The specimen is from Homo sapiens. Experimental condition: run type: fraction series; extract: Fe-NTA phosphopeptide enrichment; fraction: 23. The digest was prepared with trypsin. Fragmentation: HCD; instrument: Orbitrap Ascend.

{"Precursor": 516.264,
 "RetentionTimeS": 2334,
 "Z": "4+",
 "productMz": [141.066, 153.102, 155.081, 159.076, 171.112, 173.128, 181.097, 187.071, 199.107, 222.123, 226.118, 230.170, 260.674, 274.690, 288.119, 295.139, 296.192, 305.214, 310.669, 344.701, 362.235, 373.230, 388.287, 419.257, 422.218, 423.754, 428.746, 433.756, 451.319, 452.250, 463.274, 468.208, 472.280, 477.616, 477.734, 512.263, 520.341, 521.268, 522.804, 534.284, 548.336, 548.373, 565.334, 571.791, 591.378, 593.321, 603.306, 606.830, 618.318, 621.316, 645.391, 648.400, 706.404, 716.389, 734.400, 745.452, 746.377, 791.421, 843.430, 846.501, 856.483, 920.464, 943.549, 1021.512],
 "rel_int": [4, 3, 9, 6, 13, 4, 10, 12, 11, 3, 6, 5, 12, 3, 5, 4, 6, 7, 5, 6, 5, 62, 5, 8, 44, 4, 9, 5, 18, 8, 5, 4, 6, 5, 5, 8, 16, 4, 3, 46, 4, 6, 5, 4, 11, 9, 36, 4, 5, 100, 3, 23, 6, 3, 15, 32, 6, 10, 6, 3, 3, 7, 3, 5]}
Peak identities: y_1 = 451.319, y_2 = 618.318, y_4 = 746.377, y_5 = 843.430, y_5^2+ = 422.218, y_7^2+ = 521.268, y_8^2+ = 571.791, b_1 = 362.235, b_2 = 419.257, b_3 = 534.284, b_4 = 621.316, b_5 = 734.400, b_6 = 791.421, b_7 = 920.464, b_8 = 1021.512, y_2-98 = 520.341, y_2-98^2+ = 260.674, y_3-98 = 591.378, y_3-98^2+ = 296.192, y_4-98 = 648.400, y_5-98 = 745.452, y_5-98^2+ = 373.230, y_6-98 = 846.501, y_6-98^2+ = 423.754, y_7-98 = 943.549, y_7-98^2+ = 472.280, y_7-18^2+ = 512.263, y_8-98^2+ = 522.804, b_4-18 = 603.306, b_5-18 = 716.389, a_4 = 593.321, a_5 = 706.404, PG internal = 155.081, GE-28 internal = 159.076, IG internal = 171.112, TP-18 internal = 181.097, GE internal = 187.071, TP internal = 199.107, PGA internal = 226.118, GET internal = 288.119, tag ion = 305.214
Best match: [TMTpro]-GGDSIGETPTPGAS[Phospho]K[TMTpro]
Estimated confidence: 99%
PTMs: a TMTpro tag on the N-terminus, phosphorylation on S14 and a TMTpro tag on K15
Theoretical neutral mass: 2061.0277 Da
Intensity explained: 85%
Bonds covered: 12 of 14
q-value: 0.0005
Species: Homo sapiens